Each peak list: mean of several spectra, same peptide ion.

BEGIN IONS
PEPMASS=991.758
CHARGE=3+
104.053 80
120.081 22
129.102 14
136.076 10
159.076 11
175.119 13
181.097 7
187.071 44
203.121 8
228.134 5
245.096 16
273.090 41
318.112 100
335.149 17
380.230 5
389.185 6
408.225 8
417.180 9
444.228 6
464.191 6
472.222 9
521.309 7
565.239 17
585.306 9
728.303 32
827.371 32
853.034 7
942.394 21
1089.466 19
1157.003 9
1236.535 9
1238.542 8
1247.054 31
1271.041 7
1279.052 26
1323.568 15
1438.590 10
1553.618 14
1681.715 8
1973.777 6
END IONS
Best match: DAMVPM(ox)GGLLC(cam)MKDDSFFDVYTEC(cam)R - fairly high, 95%; alternatively DAMVPMGGLLC(cam)M(ox)KDDSFFDVYTEC(cam)R - very low, 5%
Too few site-determining ions to place the modification firmly.
Formula: C126H193N31O42S5 | Explained intensity: 84% | Backbone bonds with an ion: 17 of 24 | Protein: Tryptophanase (tnaA, P0A853) | Species: Escherichia coli
Explained peaks (best match): 318.112 [b3], 104.053 [imm M], 187.071 [b2], 728.303 [y5], 827.371 [y6], 1247.054 [y21-64(2+)], 1279.052 [y21(2+)], 120.081 [imm F], 942.394 [y7], 1089.466 [y8], 335.149 [y2], 565.239 [y4], 245.096 [PM(ox) internal], 1323.568 [y10], 1553.618 [y12], 175.119 [y1], 159.076 [a2], 1438.590 [y11], 136.076 [imm Y], 1157.003 [y19(2+)], 585.306 [PM(ox)GGLL internal], 472.222 [PM(ox)GGL internal], 417.180 [b4], 1236.535 [y9], 1681.715 [y13], 444.228 [GLLC(cam) internal], 464.191 [y3], 389.185 [a4], 228.134 [GGL internal]

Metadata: Sample source (organism): Escherichia coli. Fragmentation type: HCD.